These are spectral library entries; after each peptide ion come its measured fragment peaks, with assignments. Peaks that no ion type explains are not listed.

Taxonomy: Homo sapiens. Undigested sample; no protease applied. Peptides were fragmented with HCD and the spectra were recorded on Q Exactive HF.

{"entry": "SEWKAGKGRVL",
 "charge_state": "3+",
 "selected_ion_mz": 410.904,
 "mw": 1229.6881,
 "data": [[86.097, 999, "L/I immonium"], [102.056, 85, "E immonium"], [132.102, 96, "y1"], [159.092, 242, "W immonium"], [189.087, 603, "a2"], [217.082, 277, "b2"], [315.208, 62, "y6²⁺"], [350.727, 99, "y7²⁺"], [414.775, 254, "y8²⁺"], [444.293, 209, "y4"], [499.303, 51, "y9-NH3²⁺"], [507.815, 631, "y9²⁺"], [563.332, 111, "y10-H2O²⁺"], [572.336, 147, "y10²⁺"], [629.410, 205, "y6"], [700.447, 522, "y7"]]}
ID confidence: confident, 99%

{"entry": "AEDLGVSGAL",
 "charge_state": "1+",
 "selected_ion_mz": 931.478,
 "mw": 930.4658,
 "data": [[72.081, 161, "V immonium"], [86.097, 143, "L/I immonium"], [201.087, 241, "b2"], [203.139, 112, "y2"], [216.098, 295, "internal SGA"], [244.130, 183, "internal GVS"], [260.161, 140, "y3"], [270.182, 164, "internal LGV"], [286.140, 383, "internal DLG"], [301.153, 201, "internal GVSG"], [315.166, 164, "internal VSGA"], [316.114, 999, "b3"], [329.182, 80, "y4-H2O"], [347.193, 250, "y4"], [357.213, 229, "internal LGVS"], [385.208, 300, "internal DLGV"], [401.203, 210, "a4"], [415.183, 176, "internal EDLG"], [429.198, 201, "b4"], [446.261, 92, "y5"], [458.225, 181, "a5"], [468.210, 112, "b5-H2O"], [485.273, 136, "y6-H2O"], [486.221, 762, "b5"], [503.283, 113, "y6"], [557.294, 381, "a6"], [567.279, 96, "b6-H2O"], [585.290, 503, "b6"], [654.309, 93, "b7-H2O"], [672.320, 153, "b7"], [729.341, 91, "b8"], [800.381, 72, "b9"]]}
ID confidence: confident, 99%

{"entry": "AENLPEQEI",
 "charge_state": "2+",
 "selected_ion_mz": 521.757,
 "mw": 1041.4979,
 "data": [[84.045, 208, "E-H2O immonium"], [86.097, 999, "L/I immonium"], [87.056, 248, "N immonium"], [101.072, 176, "Q immonium"], [102.056, 330, "E immonium"], [132.102, 746, "y1"], [173.092, 267, "a2"], [199.108, 95, "internal PE-CO"], [200.140, 202, "internal NL-CO"], [201.087, 510, "b2"], [227.103, 304, "internal PE"], [228.135, 111, "internal NL"], [240.098, 120, "internal EQ-H2O"], [243.134, 502, "y2-H2O"], [244.094, 56, "internal EN"], [258.109, 193, "internal EQ"], [287.135, 66, "a3"], [315.130, 905, "b3"], [355.162, 486, "internal PEQ"], [371.193, 203, "y3-H2O"], [389.204, 103, "y3"], [400.220, 258, "a4"], [428.214, 180, "b4"], [484.205, 380, "internal PEQE"], [597.289, 89, "y5-H2O"], [598.273, 79, "y5-NH3"], [615.299, 366, "y5"]]}
ID confidence: confident, 99%

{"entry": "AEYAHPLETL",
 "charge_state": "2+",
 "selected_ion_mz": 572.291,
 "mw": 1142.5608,
 "data": [[84.045, 70, "E-H2O immonium"], [86.097, 798, "L/I immonium"], [102.056, 280, "E immonium"], [110.072, 315, "H immonium"], [132.102, 839, "y1"], [136.076, 402, "Y immonium"], [173.092, 999, "a2"], [183.150, 68, "internal PL-CO"], [201.087, 624, "b2"], [203.103, 35, "internal ET-CO"], [209.103, 58, "internal AH"], [211.144, 87, "internal PL"], [213.087, 71, "internal ET-H2O"], [215.139, 184, "y2-H2O"], [231.098, 53, "internal ET"], [233.150, 637, "y2"], [235.119, 102, "internal HP"], [243.134, 54, "internal LE"], [340.187, 137, "internal PLE"], [344.182, 54, "y3-H2O"], [364.151, 76, "b3"], [372.167, 311, "internal YAH"], [435.187, 31, "b4"], [441.235, 100, "internal PLET"], [477.247, 72, "internal HPLE"], [554.320, 118, "y5-H2O"], [669.299, 48, "b6"], [691.378, 65, "y6-H2O"], [709.389, 52, "y6"], [754.391, 44, "a7"], [780.426, 35, "y7"], [782.384, 107, "b7"], [883.430, 92, "a8"], [911.427, 236, "b8"], [925.480, 50, "y8-H2O"], [943.489, 143, "y8"], [994.466, 102, "b9-H2O"], [1012.473, 71, "b9"]]}
ID confidence: confident, 99%